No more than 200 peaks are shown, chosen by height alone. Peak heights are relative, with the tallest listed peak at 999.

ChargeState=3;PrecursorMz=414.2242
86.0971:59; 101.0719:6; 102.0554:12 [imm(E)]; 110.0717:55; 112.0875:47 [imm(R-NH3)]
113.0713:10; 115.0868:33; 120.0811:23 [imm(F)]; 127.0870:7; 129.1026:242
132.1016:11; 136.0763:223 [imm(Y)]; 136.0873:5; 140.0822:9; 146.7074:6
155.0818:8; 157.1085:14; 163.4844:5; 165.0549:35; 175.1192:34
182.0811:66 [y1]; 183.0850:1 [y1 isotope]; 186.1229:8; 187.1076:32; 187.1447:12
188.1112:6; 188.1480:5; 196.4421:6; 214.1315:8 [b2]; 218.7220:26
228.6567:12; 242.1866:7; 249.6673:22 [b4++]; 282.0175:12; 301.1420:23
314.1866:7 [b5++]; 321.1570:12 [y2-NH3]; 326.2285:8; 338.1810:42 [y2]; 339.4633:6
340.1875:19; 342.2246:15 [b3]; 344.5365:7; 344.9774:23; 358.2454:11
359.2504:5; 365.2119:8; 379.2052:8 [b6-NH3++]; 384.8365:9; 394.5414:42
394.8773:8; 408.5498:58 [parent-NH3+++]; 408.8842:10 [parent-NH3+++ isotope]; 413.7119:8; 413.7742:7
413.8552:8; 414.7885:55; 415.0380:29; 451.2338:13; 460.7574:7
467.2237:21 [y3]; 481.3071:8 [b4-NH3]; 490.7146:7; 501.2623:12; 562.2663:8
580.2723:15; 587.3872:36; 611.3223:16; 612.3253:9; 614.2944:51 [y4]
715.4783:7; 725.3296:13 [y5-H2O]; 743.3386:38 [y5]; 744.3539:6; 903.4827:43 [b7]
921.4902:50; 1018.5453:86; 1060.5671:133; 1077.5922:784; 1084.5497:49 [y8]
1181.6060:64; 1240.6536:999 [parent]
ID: RGKREFERY [0.99]
Formula: C54H85N19O15 | Calculated mass: 1239.6473 Da | Precursor mass error: +2.8 ppm | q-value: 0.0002 | Organism: Homo sapiens | Neutral mass: 1239.651 Da

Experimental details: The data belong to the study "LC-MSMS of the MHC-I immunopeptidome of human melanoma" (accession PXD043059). Organism of origin: Homo sapiens. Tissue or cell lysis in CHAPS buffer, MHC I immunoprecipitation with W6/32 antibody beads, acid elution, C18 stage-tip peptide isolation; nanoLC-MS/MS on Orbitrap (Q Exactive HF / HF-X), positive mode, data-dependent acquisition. The sample: extract: MHC class I immunoprecipitated peptides. No protease digestion was performed before the peptides were measured.